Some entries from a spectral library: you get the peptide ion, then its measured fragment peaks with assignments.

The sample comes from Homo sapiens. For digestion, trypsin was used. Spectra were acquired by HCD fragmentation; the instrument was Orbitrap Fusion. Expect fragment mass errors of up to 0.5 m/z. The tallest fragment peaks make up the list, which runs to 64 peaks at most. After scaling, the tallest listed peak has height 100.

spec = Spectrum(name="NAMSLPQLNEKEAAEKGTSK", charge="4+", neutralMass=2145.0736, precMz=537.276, peaks=[(129.1, 16, "y1-H2O"), (141.1, 9), (147.1, 12, "y1"), (158.1, 35, "a2"), (173.2, 27), (186.1, 22, "b2"), (201.1, 12), (219.1, 7), (226.2, 10), (240.1, 10), (282.1, 7), (299.1, 8, "b3-H2O"), (300.1, 14, "b3-NH3"), (314.2, 10), (317.2, 7), (359.2, 6), (369.2, 6), (385.2, 8), (400.3, 5), (408.6, 4), (415.1, 4), (416.0, 7), (428.5, 5), (483.5, 5), (504.2, 9), (505.2, 11), (544.3, 79, "y15+++"), (581.9, 14, "y16+++"), (631.4, 4, "y6-H2O"), (637.4, 5, "y12-H2O++"), (646.4, 6, "y12++"), (647.4, 5), (654.6, 4, "y18+++"), (699.4, 4), (703.1, 15, "y13++"), (715.4, 6), (745.4, 6), (758.6, 6), (767.0, 9, "y14++"), (791.4, 6, "y8"), (806.7, 9, "y15-H2O++"), (807.6, 6), (815.6, 100, "y15++"), (816.5, 47), (817.5, 9), (872.2, 7, "y16++"), (902.5, 2, "y9-H2O"), (910.5, 3), (915.6, 12, "y17++"), (916.5, 5), (920.5, 7, "y9"), (921.4, 4, "y9 isotope"), (1048.6, 2, "y10"), (1076.5, 1), (1110.6, 1), (1291.7, 2, "y12"), (1404.7, 1, "y13"), (1405.7, 1, "y13 isotope")])
Estimated confidence: firm, 99%

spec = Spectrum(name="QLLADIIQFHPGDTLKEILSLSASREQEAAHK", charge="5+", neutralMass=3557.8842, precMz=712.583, peaks=[(129.1, 54, "y1-H2O"), (157.1, 20), (185.1, 18), (196.1, 19), (197.2, 50), (199.2, 21), (201.2, 21), (214.2, 65, "a2"), (215.2, 20), (242.2, 42, "b2"), (284.2, 23, "y2"), (285.2, 34), (300.2, 44), (301.2, 11), (337.3, 11, "b3-H2O or y3-H2O"), (338.2, 50, "b3-NH3 or y3-NH3"), (355.2, 25, "y3 or b3"), (385.4, 14), (408.3, 8), (409.3, 13, "b4-NH3 or y4-NH3"), (413.3, 23), (414.3, 9), (426.4, 10, "b4 or y4"), (523.3, 19, "b5-H2O"), (524.3, 17), (526.3, 12), (567.4, 10), (581.5, 11), (586.5, 18), (607.5, 27, "y11++"), (633.6, 19), (634.9, 21), (664.1, 27, "y12++"), (694.8, 19), (698.7, 28), (707.6, 84, "y13++"), (709.4, 100), (764.1, 68, "y14++"), (784.6, 49), (794.2, 58, "y22+++"), (794.9, 55), (802.5, 29), (820.6, 43, "y15++"), (840.1, 50, "y23+++"), (885.3, 47, "y16++"), (886.1, 27), (889.1, 41, "y24+++"), (925.8, 43), (926.7, 40), (931.9, 45, "y25+++"), (932.7, 12), (969.5, 54, "y26+++"), (970.3, 24), (1040.5, 19), (1045.2, 19, "y28+++ or b28+++"), (1046.1, 17), (1056.8, 16), (1069.1, 22, "y29+++ or b29+++"), (1070.0, 17), (1181.8, 11, "y22-H2O++"), (1182.7, 8), (1190.8, 61, "y22++"), (1191.8, 52), (1192.7, 8)])
Estimated confidence: firm, 99%